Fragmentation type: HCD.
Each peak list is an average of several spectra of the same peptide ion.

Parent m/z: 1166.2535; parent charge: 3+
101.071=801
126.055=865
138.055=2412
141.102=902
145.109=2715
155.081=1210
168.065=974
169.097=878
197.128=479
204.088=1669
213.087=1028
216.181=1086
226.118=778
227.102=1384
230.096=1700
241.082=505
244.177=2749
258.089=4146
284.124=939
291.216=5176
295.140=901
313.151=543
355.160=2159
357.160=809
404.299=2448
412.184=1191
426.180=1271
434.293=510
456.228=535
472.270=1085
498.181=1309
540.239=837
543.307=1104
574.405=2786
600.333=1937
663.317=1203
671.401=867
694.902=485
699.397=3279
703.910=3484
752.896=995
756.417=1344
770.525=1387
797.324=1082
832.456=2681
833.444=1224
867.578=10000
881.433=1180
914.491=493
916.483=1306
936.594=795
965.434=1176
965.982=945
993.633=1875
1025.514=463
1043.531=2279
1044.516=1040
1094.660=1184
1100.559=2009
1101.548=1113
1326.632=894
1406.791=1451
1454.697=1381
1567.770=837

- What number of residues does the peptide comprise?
  Residues: 32.

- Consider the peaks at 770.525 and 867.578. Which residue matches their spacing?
  Difference 97.053, in line with proline (P) (residue mass 97.053).

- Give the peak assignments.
  291.22 (y1+) | 404.30 (y2+) | 574.41 (y4+) | 770.53 (y6+) | 867.58 (y7+) | 434.29 (y7++) | 752.90 (y13++) | 881.43 (y15++) | 244.18 (b1+) | 472.27 (b3+) | 543.31 (b4+) | 600.33 (b5+) | 699.40 (b6+) | 756.42 (b7+) | 914.49 (b9+) | 1043.53 (b10+) | 1100.56 (b11+) | 1326.63 (b13+) | 1454.70 (b14+) | 1567.77 (b15+) | 936.59 (y8-H3PO4+) | 1094.66 (y10-H3PO4+) | 703.91 (y13-H3PO4++) | 832.46 (y15-H3PO4++) | 1025.51 (b10-H2O+) | 216.18 (a1+) | 671.40 (a6+) | 141.10 (int. PA-CO) | 155.08 (int. GP) | 169.10 (int. PA) | 197.13 (int. PV) | 227.10 (int. PE) | 230.10 (int. PC[Carbamidomethyl]-CO) | 258.09 (int. PC[Carbamidomethyl]) | 284.12 (int. EGP) | 295.14 (int. PSQ-H2O) | 313.15 (int. PSQ) | 355.16 (int. PEQ) | 357.16 (int. PMAG) | 412.18 (int. GPEQ) | 426.18 (int. PAPC[Carbamidomethyl]) | 456.23 (int. PMAGV) | 101.07 (immonium Q) | 145.11 (cleaved tag) | 1101.55 (b11+ isotope)

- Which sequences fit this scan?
  [iTRAQ4plex]-VPMAGVGGTEGPEQLPAPC[Carbamidomethyl]PSQTGS[Phospho]PPVGLIK[iTRAQ4plex]
Conf.: high
Close rivals: -